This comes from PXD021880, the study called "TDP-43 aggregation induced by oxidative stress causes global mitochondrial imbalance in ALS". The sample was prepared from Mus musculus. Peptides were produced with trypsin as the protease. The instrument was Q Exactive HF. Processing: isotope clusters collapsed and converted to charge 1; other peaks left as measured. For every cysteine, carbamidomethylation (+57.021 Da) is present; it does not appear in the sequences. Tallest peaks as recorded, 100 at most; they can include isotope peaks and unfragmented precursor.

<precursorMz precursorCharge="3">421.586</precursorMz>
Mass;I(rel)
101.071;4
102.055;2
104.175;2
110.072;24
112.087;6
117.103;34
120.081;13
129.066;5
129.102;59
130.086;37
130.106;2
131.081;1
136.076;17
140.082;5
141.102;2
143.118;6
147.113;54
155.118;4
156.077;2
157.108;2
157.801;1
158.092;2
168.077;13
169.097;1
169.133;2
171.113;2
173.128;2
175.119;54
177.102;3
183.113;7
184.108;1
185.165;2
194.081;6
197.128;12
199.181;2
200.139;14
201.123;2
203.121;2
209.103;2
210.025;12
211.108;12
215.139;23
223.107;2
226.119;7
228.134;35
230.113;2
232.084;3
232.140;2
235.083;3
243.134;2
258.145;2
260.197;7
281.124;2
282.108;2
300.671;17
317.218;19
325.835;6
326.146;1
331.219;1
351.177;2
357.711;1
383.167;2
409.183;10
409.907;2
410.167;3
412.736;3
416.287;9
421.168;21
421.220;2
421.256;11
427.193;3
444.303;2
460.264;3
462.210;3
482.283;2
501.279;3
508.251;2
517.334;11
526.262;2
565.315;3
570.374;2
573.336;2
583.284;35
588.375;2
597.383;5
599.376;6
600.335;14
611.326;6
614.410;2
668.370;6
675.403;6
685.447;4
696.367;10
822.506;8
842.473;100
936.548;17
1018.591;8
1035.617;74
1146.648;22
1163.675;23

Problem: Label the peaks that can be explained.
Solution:
* 101.071 = immonium Q
* 110.072 = immonium H
* 112.087 = immonium R-NH3
* 157.108 = y1-H2O
* 158.092 = y1-NH3
* 175.119 = y1
* 200.139 = a2
* 211.108 = b2-NH3
* 228.134 = b2
* 331.219 = y2
* 351.177 = int(VNH)
* 444.303 = y3
* 460.264 = y8-NH3^2
* 597.383 = y5-NH3
* 614.410 = y5
* 685.447 = y6
* 822.506 = y7
* 936.548 = y8
* 1018.591 = y9-NH3
* 1035.617 = y9
* 1146.648 = y10-NH3
* 1163.675 = y10

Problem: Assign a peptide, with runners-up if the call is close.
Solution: VQVNHAAVLRR
Probability correct: 0.99
Other contenders: none

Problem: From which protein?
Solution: Deoxyribose-phosphate aldolase (Dera, Q91YP3), residues 18 to 28.